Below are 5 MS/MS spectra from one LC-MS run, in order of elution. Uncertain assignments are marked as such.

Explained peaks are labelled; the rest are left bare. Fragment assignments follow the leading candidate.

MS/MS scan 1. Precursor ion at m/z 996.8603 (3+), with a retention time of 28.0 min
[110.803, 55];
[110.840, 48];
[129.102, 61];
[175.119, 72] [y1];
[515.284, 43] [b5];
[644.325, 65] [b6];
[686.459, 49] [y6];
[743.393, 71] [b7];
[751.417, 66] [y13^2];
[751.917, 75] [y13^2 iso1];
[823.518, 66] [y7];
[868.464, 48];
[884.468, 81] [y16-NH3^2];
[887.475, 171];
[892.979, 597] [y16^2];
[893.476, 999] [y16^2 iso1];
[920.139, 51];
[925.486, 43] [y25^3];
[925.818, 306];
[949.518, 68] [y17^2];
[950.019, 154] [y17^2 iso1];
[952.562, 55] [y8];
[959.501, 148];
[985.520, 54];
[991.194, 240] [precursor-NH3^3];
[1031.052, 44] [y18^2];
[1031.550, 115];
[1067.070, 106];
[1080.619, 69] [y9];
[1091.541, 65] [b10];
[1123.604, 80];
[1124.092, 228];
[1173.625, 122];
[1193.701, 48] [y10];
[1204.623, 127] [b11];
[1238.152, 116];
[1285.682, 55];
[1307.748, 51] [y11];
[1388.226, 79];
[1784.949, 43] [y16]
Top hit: LTN[+0.9840]GKEVNAYIPGEGHNLQEHSIVLVR [very likely, 85%] / something else [long shot, 15%]
Precursor error: +4.2 ppm | Precursor neutral mass: 2987.559 Da

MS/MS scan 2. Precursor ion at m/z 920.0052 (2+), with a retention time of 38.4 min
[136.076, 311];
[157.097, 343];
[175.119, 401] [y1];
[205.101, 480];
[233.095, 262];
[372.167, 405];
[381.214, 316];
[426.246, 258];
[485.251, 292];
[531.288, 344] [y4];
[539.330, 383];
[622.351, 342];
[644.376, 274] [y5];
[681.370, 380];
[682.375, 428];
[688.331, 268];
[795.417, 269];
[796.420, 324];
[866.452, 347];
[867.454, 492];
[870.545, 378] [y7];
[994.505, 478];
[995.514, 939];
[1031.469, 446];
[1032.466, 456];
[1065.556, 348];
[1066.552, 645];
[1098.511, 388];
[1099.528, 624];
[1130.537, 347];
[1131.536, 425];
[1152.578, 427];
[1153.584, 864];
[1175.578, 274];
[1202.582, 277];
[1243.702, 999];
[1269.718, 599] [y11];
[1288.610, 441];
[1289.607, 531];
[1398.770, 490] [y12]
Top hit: AAANLEN[+0.9840]GQVLLIENLR [toss-up, 60%] / something else [toss-up, 40%]
Precursor neutral mass: 1837.996 Da

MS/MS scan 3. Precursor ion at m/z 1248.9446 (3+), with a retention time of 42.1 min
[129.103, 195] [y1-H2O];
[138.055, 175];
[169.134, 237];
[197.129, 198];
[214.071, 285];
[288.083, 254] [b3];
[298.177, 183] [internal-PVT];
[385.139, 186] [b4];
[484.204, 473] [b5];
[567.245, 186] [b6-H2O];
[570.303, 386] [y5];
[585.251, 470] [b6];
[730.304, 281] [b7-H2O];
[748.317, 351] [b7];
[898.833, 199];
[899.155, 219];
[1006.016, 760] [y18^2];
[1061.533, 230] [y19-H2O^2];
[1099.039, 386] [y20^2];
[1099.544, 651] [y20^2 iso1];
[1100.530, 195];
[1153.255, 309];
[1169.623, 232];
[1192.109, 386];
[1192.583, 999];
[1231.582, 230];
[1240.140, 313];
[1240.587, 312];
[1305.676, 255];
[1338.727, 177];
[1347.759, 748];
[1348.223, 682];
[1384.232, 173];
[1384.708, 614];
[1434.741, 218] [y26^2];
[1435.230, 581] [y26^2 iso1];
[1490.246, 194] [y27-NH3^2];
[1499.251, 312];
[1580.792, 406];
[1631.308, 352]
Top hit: N[+0.9840]GDPVTYQTGTIIWGEPGTNSQHAFFQLIHQGTK via the M+1 peak [very likely, 90%]
Precursor neutral mass: 3743.812 Da (M+1 peak)

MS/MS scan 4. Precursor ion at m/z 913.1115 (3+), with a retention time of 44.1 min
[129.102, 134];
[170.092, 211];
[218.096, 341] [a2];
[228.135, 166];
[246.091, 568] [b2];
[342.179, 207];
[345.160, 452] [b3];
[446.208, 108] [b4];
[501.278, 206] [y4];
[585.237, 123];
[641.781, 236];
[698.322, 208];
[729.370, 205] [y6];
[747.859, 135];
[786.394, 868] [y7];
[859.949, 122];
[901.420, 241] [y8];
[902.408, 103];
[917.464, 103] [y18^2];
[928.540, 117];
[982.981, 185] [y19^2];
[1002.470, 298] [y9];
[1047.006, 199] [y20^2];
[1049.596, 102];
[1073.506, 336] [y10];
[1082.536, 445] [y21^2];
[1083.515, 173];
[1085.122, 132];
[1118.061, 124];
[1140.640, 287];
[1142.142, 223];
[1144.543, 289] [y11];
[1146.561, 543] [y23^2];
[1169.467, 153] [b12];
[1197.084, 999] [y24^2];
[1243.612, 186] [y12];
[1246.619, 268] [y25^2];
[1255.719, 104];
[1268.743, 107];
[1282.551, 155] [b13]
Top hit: NMVTGAAQMDGAILVVAATDGPMPQTR + a sodium ion in place of a proton (+21.982 Da) (site open) [very likely, 90%]
Precursor neutral mass: 2736.313 Da

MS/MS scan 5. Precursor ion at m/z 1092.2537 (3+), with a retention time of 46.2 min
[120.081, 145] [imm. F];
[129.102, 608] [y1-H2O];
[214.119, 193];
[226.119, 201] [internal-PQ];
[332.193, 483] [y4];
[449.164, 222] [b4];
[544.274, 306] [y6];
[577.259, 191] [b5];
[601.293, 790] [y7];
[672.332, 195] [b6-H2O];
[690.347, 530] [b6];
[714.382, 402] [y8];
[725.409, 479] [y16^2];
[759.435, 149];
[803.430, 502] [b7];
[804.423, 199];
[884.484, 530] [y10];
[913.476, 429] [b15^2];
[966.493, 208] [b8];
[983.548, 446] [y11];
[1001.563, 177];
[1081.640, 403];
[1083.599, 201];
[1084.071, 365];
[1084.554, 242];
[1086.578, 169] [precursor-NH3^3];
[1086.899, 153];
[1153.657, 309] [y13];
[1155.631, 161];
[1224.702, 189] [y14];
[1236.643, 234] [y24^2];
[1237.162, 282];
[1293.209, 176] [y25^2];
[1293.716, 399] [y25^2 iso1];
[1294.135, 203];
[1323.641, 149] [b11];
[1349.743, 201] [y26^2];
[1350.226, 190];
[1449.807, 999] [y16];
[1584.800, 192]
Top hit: AFDDKLLYEDLNFKLPQAGIVGIIGPN[+0.9840]GAGK [near certain, 98%]
Precursor error: +3.3 ppm | Precursor neutral mass: 3273.739 Da

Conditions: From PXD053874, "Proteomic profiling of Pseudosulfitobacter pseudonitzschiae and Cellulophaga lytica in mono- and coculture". Species in the dataset: Cellulophaga lytica and Pseudosulfitobacter pseudonitzschiae. Sample conditions: material: cells from agar colonies; medium: RMAR agar (1.2% agar). The protease used was trypsin. Note that the data were acquired on Orbitrap Exploris 480 with HCD fragmentation.